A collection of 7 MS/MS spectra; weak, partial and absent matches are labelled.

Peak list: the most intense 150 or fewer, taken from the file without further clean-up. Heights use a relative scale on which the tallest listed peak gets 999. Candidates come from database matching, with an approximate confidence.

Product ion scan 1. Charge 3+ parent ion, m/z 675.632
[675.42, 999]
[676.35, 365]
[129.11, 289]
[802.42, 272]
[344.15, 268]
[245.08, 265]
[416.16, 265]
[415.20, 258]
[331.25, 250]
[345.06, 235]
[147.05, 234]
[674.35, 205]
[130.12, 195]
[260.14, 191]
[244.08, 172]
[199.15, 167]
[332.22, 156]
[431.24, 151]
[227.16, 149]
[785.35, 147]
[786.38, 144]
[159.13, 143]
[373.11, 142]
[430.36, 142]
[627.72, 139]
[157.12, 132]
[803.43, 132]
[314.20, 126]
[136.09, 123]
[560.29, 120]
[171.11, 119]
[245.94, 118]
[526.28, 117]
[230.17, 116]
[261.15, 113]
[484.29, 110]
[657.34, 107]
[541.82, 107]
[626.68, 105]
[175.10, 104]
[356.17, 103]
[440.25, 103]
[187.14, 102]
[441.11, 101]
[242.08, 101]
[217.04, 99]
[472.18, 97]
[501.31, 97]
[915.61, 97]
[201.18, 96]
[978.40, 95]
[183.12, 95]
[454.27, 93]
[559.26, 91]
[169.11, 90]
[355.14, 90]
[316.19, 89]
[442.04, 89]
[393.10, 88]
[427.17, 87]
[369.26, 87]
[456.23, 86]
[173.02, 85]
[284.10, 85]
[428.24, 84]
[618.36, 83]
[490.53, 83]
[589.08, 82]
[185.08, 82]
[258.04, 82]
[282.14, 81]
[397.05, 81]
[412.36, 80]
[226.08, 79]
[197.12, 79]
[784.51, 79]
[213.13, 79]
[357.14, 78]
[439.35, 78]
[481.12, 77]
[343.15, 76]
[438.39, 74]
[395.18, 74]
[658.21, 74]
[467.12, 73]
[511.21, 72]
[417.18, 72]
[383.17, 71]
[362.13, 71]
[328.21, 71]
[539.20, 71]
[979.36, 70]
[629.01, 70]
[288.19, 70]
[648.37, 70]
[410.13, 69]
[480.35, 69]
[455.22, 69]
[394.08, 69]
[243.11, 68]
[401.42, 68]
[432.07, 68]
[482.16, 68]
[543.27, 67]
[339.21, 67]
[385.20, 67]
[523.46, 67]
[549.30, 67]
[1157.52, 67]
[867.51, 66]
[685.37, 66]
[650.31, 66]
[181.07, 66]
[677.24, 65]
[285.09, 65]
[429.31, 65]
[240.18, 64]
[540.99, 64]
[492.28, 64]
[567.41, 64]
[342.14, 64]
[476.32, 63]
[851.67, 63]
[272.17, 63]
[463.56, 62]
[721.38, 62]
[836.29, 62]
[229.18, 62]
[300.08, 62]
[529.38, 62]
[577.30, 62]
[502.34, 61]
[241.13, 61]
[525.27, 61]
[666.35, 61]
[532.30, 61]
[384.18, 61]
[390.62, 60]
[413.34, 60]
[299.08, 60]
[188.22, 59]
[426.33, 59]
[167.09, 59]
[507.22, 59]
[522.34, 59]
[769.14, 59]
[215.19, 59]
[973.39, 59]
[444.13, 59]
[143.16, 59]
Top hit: T[Phospho]RTGGSGGGGGGGTPSNPGASQK - uncertain, 55% / TRTGGSGGGGGGGT[Phospho]PSNPGASQK - outside chance, 20% / TRTGGSGGGGGGGTPS[Phospho]NPGASQK - outside chance, 10% / TRTGGSGGGGGGGTPSNPGAS[Phospho]QK - outside chance, 10%
Explained peaks under the best match: y_1+ 147.05 | y_3+ 362.13 | y_13+ 1157.52 | y_1-H2O+ 129.11 | b_2-H3PO4+ 240.18

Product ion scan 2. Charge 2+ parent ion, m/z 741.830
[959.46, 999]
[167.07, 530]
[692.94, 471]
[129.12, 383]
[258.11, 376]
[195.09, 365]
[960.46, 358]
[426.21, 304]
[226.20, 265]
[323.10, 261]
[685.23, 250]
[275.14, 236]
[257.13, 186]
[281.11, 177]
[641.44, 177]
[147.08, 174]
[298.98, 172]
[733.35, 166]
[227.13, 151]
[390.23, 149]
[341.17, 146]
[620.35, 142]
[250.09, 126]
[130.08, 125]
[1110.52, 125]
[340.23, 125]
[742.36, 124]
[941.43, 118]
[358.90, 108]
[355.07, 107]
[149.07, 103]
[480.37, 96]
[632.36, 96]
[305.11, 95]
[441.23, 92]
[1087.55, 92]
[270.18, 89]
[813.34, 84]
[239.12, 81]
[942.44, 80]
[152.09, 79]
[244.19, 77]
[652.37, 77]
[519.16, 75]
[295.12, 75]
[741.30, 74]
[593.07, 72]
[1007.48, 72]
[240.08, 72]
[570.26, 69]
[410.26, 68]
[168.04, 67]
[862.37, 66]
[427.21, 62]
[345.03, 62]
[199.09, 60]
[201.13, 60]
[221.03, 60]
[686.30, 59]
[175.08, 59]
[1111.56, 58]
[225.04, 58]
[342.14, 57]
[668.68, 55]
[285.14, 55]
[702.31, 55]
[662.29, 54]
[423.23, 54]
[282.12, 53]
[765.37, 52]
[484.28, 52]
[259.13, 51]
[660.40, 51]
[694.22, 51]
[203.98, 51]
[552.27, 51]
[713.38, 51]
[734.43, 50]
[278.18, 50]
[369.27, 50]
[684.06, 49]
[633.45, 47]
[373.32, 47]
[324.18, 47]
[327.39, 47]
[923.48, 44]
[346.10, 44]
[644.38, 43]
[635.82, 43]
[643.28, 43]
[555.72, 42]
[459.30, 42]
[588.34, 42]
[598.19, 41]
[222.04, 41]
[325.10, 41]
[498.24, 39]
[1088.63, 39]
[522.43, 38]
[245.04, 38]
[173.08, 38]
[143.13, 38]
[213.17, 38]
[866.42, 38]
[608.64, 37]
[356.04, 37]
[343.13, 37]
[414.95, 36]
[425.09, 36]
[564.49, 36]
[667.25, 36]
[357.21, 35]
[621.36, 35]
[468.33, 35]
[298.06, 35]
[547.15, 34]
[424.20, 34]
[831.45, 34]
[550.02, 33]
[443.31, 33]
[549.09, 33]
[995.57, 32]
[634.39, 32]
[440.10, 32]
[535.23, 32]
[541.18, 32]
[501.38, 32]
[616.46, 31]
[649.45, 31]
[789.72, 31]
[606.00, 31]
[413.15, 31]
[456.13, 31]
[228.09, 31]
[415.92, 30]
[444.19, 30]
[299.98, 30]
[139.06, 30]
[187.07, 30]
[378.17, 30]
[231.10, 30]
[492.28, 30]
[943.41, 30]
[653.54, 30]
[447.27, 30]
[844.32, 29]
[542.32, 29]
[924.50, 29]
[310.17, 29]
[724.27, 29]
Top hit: MS[Phospho]PKPELTEDQK - secure, 99%
Chemical formula: C59H100N15O25PS; Calculated mass: 1481.6473 Da; Order not fixed by the main ion series: M1-S2
Explained peaks: y_1+ 147.08 | y_2+ 275.14 | y_3+ 390.23 | y_4+ 519.16 | y_5+ 620.35 | y_6+ 733.35 | y_7+ 862.37 | y_8+ 959.46 | y_8++ 480.37 | y_9+ 1087.55 | b_2+ 298.98 | y_1-H2O+ 129.12 | y_2-H2O+ 257.13 | y_2-NH3+ 258.11 | y_8-H2O+ 941.43 | b_2-H3PO4+ 201.13 | b_2-H2O+ 281.11 | b_3-H3PO4+ 298.06 | b_3-H2O+ 378.17 | b_4-H3PO4+ 426.21 | b_6-H3PO4+ 652.37 | b_7-H3PO4+ 765.37 | b_8-H3PO4+ 866.42 | b_10-H3PO4+ 1110.52 | parent-H3PO4++ 692.94 | b_4-H3PO4+ isotope 427.21 | b_6-H3PO4+ isotope 653.54 | y_6+ isotope 734.43 | y_8+ isotope 960.46 | y_9+ isotope 1088.63 | b_10-H3PO4+ isotope 1111.56

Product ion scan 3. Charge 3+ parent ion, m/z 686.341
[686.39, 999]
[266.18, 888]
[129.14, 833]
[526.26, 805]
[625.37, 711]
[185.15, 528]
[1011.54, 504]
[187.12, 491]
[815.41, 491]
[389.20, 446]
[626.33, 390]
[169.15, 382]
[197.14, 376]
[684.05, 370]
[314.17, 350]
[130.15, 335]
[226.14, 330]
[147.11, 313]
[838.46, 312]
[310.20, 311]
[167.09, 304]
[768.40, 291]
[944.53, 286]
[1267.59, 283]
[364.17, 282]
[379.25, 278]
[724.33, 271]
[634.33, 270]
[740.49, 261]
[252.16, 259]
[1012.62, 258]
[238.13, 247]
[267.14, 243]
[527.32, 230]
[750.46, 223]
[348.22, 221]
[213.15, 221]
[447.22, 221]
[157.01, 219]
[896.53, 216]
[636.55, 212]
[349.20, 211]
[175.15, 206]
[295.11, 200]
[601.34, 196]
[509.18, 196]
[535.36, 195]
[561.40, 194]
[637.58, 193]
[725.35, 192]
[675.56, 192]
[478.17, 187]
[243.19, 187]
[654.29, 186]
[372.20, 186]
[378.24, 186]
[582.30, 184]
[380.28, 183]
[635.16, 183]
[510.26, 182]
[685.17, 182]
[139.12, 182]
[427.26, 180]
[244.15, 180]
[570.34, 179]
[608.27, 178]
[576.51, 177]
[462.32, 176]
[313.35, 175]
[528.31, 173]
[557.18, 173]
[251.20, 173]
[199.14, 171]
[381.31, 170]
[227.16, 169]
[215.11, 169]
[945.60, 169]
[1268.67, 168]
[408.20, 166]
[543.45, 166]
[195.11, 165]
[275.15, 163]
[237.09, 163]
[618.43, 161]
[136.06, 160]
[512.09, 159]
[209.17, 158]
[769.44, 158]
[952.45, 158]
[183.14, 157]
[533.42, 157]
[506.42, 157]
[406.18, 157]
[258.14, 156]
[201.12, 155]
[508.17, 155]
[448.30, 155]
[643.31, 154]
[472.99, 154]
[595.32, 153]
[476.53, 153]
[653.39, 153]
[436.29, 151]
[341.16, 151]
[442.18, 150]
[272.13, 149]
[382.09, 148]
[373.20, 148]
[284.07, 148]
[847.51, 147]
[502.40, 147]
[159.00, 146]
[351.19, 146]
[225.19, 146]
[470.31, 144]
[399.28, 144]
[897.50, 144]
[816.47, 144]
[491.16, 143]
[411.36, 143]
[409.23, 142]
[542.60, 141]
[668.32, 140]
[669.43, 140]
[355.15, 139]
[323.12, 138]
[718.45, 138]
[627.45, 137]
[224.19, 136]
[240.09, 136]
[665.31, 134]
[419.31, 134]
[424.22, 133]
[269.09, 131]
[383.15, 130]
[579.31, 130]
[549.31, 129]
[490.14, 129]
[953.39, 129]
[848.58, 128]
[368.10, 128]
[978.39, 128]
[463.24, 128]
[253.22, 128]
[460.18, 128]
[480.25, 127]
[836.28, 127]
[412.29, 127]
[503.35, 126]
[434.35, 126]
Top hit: ITS[Phospho]PVLVGEENNVVHNQK - probable, 90% / IT[Phospho]SPVLVGEENNVVHNQK - outside chance, 10%
Chemical formula: C85H142N25O32P; Calculated mass: 2055.9990 Da; Order not fixed by the main ion series: I1-T2, S3-V5
Explained peaks under the best match: y_1+ 147.11 | y_2+ 275.15 | y_3+ 389.20 | y_4+ 526.26 | y_5+ 625.37 | y_6+ 724.33 | y_7+ 838.46 | y_8+ 952.45 | y_11+ 1267.59 | y_11++ 634.33 | y_12++ 684.05 | y_13++ 740.49 | b_2+ 215.11 | b_8+ 847.51 | y_1-H2O+ 129.14 | y_2-NH3+ 258.14 | y_3-NH3+ 372.20 | y_5-NH3+ 608.27 | b_2-H2O+ 197.14 | b_3-H2O+ 364.17 | b_11-H3PO4++ 561.40 | b_12-H3PO4++ 618.43 | a_2+ 187.12 | y_4+ isotope 527.32 | y_11+ isotope 1268.67

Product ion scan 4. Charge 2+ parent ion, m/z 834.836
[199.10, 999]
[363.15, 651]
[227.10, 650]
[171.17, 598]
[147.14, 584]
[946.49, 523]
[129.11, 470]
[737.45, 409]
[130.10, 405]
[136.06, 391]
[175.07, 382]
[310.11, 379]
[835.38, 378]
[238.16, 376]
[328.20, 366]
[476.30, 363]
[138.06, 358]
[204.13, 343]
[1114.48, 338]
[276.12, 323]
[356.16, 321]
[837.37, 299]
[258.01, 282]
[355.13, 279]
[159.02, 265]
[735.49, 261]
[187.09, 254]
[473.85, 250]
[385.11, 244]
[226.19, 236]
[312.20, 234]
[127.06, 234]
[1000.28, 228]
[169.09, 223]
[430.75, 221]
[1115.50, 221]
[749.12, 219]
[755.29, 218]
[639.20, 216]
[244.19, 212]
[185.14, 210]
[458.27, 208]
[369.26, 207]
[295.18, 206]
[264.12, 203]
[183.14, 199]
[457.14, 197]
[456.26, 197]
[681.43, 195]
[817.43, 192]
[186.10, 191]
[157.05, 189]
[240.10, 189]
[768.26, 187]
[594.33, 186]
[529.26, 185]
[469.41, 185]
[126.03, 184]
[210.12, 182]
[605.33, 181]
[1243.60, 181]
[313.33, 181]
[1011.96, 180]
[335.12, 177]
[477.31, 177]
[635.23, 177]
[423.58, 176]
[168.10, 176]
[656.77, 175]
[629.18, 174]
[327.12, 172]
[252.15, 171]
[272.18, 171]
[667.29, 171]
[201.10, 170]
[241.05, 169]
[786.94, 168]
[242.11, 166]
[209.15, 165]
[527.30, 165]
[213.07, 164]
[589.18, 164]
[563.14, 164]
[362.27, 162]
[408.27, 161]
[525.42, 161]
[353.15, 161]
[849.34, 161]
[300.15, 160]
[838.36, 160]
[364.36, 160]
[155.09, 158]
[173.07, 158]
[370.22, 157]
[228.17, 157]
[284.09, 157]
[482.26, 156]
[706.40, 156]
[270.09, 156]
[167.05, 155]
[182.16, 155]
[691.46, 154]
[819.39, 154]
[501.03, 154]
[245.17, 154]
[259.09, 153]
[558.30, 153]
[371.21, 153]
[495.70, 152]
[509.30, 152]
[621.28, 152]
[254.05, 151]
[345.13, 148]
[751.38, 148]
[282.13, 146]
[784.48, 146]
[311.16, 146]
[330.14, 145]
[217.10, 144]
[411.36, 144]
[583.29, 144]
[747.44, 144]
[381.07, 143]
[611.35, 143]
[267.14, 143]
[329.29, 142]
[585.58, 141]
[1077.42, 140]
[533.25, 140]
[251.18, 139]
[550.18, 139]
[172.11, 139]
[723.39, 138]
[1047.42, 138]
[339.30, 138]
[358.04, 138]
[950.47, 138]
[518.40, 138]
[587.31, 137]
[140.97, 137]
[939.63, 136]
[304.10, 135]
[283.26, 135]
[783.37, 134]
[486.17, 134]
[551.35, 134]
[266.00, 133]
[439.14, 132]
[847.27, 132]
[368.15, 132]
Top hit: TPEEGGYS[Phospho]YEISEK - secure, 98%
Chemical formula: C69H102N15O31P; Calculated mass: 1667.6604 Da; Order not fixed by the main ion series: T1-P2, G5-Y9
Explained peaks: y_1+ 147.14 | y_2+ 276.12 | y_3+ 363.15 | y_4+ 476.30 | y_5+ 605.33 | b_2+ 199.10 | b_3+ 328.20 | b_4+ 457.14 | y_1-H2O+ 129.11 | y_3-H2O+ 345.13 | y_4-H2O+ 458.27 | y_5-H2O+ 587.31 | y_6-NH3+ 751.38 | y_7-H3PO4+ 837.37 | y_10-H3PO4+ 1114.48 | y_11-H3PO4+ 1243.60 | b_3-H2O+ 310.11 | b_4-H2O+ 439.14 | a_2+ 171.17 | a_3+ 300.15 | immonium Y 136.06 | y_7-H3PO4+ isotope 838.36 | y_10-H3PO4+ isotope 1115.50

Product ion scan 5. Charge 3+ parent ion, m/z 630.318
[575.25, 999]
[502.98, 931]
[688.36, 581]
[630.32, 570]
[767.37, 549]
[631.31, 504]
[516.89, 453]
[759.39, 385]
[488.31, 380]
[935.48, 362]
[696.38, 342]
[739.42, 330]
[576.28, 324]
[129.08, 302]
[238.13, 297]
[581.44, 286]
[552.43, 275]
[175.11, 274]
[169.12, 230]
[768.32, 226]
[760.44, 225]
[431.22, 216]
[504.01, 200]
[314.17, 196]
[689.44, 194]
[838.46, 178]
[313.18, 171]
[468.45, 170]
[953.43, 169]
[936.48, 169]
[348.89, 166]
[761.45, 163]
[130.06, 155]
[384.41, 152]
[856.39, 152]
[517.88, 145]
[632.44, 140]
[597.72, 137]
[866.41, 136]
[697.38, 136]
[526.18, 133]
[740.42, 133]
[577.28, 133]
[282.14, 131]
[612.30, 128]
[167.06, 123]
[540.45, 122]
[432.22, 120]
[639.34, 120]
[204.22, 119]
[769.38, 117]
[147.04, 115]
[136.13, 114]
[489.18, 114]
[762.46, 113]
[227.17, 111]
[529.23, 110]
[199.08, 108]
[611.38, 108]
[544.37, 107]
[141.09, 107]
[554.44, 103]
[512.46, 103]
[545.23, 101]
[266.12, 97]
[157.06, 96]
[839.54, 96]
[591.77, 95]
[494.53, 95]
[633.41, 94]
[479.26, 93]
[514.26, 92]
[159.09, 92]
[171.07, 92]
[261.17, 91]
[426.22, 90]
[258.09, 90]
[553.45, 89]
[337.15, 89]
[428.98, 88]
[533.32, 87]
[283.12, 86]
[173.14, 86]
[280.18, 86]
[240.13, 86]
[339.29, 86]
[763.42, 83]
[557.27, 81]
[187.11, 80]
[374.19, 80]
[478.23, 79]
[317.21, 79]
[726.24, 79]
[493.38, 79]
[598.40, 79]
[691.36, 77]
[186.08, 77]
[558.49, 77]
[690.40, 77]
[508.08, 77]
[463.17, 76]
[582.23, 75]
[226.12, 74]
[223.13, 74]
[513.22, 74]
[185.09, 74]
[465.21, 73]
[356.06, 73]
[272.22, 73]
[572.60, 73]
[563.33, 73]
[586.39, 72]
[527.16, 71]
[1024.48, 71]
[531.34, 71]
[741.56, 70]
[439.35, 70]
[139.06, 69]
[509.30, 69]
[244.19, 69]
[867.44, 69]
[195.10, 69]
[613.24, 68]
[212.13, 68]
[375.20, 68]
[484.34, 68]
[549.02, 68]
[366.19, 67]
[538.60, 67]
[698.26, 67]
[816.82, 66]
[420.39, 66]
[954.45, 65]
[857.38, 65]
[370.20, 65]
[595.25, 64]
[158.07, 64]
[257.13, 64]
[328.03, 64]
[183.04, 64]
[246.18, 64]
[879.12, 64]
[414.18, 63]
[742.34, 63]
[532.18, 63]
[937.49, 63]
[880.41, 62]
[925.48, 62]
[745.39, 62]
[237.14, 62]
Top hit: RPAGGSLGAVS[Phospho]PALSGGQAR - secure, 99%
Chemical formula: C75H130N27O28P; Calculated mass: 1887.9316 Da; Order not fixed by the main ion series: R1-G5
Explained peaks: y_1+ 175.11 | y_2+ 246.18 | y_3+ 374.19 | y_4+ 431.22 | y_5+ 488.31 | y_6+ 575.25 | y_7+ 688.36 | y_8+ 759.39 | y_9+ 856.39 | y_10++ 512.46 | b_5+ 439.35 | b_6+ 526.18 | b_7+ 639.34 | b_8+ 696.38 | b_8++ 348.89 | b_9+ 767.37 | b_9++ 384.41 | b_10+ 866.41 | y_1-H2O+ 157.06 | y_4-NH3+ 414.18 | y_10-H3PO4+ 925.48 | b_2-NH3+ 237.14 | b_11-H3PO4+ 935.48 | b_11-H3PO4++ 468.45 | b_12-H3PO4++ 516.89 | b_13-H3PO4++ 552.43 | a_1+ 129.08 | a_2+ 226.12 | a_7+ 611.38 | a_9+ 739.42 | y_5+ isotope 489.18 | y_6+ isotope 576.28 | y_7+ isotope 689.44 | b_8+ isotope 697.38 | y_8+ isotope 760.44 | b_9+ isotope 768.32 | y_9+ isotope 857.38 | b_10+ isotope 867.44 | b_11-H3PO4+ isotope 936.48

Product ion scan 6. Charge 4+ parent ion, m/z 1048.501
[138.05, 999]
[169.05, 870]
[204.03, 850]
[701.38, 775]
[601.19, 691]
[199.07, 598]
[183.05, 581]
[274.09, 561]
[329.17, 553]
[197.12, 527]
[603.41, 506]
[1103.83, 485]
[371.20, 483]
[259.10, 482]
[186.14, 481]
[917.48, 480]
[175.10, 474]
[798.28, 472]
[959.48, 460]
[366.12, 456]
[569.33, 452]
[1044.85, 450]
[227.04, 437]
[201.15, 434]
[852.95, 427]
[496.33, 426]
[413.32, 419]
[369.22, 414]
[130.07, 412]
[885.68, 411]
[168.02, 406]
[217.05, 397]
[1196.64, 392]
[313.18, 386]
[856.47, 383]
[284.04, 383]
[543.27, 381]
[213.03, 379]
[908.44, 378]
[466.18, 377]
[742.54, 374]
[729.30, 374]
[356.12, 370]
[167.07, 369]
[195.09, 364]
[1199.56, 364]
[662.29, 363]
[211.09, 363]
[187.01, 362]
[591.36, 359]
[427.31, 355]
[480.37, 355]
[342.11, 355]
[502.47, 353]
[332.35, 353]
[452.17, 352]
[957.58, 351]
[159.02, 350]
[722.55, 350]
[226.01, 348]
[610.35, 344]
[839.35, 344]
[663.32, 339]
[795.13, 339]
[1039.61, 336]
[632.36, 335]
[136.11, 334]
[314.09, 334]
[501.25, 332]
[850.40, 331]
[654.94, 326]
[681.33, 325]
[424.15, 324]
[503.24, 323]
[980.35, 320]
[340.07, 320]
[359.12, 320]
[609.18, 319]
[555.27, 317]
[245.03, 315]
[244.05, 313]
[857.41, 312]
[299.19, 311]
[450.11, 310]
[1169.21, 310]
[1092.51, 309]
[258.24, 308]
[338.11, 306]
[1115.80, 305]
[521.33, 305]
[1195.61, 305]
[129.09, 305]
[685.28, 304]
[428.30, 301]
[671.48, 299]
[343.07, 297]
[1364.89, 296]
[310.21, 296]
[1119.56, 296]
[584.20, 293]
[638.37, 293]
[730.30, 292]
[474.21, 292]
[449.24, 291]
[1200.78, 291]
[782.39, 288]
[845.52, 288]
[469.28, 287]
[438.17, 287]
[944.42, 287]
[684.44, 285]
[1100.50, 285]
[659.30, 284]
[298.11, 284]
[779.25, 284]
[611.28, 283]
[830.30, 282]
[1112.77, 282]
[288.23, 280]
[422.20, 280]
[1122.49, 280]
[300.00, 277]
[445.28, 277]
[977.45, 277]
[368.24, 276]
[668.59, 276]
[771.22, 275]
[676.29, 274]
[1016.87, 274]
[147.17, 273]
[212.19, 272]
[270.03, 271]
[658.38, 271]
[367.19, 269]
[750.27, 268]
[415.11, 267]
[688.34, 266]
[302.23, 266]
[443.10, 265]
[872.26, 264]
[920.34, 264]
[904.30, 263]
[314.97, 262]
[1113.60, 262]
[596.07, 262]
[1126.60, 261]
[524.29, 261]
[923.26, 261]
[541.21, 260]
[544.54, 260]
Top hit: unidentified

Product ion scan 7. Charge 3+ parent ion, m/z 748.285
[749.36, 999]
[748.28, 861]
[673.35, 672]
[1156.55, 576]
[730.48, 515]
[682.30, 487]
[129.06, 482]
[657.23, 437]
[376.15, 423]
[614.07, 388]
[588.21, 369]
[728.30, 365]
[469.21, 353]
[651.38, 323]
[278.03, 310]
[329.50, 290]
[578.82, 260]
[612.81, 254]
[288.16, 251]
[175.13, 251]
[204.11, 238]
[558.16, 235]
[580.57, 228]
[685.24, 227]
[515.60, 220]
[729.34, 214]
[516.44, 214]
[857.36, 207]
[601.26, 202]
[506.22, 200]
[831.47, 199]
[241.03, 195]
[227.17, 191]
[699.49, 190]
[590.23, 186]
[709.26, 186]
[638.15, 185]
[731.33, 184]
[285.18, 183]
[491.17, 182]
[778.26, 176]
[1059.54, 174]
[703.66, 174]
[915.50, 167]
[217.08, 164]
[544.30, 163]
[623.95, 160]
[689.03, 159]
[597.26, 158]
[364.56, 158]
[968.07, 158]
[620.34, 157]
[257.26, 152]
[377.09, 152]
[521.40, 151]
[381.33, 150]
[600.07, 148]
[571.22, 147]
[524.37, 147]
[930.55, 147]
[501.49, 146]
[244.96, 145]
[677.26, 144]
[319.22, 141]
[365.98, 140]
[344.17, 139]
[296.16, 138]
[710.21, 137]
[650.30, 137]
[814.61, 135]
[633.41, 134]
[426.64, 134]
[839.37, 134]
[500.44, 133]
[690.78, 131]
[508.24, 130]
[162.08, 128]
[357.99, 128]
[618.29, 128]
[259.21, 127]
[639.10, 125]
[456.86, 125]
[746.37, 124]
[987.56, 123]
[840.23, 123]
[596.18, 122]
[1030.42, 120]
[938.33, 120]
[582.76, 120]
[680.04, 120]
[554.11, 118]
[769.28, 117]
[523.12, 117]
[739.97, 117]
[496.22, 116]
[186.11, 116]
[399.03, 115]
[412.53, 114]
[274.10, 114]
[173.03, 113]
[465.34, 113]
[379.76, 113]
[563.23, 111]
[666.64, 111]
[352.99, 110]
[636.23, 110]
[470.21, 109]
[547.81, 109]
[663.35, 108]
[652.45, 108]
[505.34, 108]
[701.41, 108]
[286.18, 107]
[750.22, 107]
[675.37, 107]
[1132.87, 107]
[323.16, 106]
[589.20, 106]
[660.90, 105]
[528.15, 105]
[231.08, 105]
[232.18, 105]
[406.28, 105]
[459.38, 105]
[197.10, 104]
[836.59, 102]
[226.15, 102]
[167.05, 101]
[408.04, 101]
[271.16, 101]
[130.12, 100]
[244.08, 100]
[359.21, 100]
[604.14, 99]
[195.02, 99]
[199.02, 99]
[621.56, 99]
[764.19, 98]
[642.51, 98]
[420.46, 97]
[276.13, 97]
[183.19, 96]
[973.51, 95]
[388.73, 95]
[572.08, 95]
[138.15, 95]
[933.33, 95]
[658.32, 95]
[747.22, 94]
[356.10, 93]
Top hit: HFKDEEEDEEEAS[Phospho]PDGSGR - secure, 99%
Chemical formula: C87H128N25O43P; Calculated mass: 2241.8335 Da; Order not fixed by the main ion series: H1-F2, K3-D4, E5-D8, A12-S13, S17-G18
Explained peaks: y_1+ 175.13 | y_3+ 319.22 | y_4+ 376.15 | y_5+ 491.17 | y_6+ 588.21 | b_2+ 285.18 | b_4+ 528.15 | b_8+ 1030.42 | b_8++ 515.60 | b_9++ 580.57 | b_11++ 709.26 | y_8-H3PO4+ 728.30 | b_5+ or y_7-H3PO4+ 657.23 | y_4+ isotope 377.09 | y_6+ isotope 589.20

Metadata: The sample was taken from Mus musculus. Spectra were acquired on Orbitrap Fusion Lumos. Expect fragment mass errors of up to 0.5 m/z.